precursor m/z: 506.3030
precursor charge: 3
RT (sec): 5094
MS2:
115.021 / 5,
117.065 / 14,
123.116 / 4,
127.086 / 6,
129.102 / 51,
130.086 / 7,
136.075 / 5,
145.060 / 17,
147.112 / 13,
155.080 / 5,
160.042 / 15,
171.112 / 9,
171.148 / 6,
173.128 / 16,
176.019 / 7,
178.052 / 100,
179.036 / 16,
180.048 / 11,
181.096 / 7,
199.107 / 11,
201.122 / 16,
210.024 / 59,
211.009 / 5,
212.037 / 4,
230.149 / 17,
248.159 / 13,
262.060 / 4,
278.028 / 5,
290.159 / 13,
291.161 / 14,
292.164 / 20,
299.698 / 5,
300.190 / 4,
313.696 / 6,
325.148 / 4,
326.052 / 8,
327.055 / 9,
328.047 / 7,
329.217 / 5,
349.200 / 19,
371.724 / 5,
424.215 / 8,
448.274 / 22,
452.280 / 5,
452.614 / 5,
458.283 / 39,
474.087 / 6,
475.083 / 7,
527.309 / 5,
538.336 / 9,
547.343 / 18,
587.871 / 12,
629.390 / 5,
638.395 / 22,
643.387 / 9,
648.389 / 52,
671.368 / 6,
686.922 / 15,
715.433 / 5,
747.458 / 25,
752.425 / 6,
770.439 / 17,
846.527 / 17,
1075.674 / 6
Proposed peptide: SGPTVTKVVTVVTTK, 99%
Modifications: none; Formula: C67H121N17O22; Theoretical neutral mass: 1515.8872 Da; Error: -0.0 ppm; Share of listed intensity explained: 48%; Bond coverage: 12 of 14; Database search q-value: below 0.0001
What each peak is:
* 117.065 = a2
* 129.102 = y1-H2O
* 130.086 = y1-NH3
* 145.060 = b2
* 147.112 = y1
* 230.149 = y2-H2O
* 248.159 = y2
* 300.190 = internal VVT
* 325.148 = b4-H2O
* 329.217 = internal VTK
* 424.215 = b5-H2O
* 448.274 = y4
* 458.283 = y13 3+
* 538.336 = y10 2+
* 547.343 = y5
* 587.871 = y11 2+
* 629.390 = y12-H2O 2+
* 638.395 = y12 2+
* 648.389 = y6
* 671.368 = b7
* 686.922 = y13 2+
* 715.433 = y14 2+
* 747.458 = y7
* 752.425 = b8-H2O
* 770.439 = b8
* 846.527 = y8
* 1075.674 = y10

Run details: Organisms in this study: Homo sapiens and Mus musculus. enzyme=trypsin. The instrument used was Q Exactive.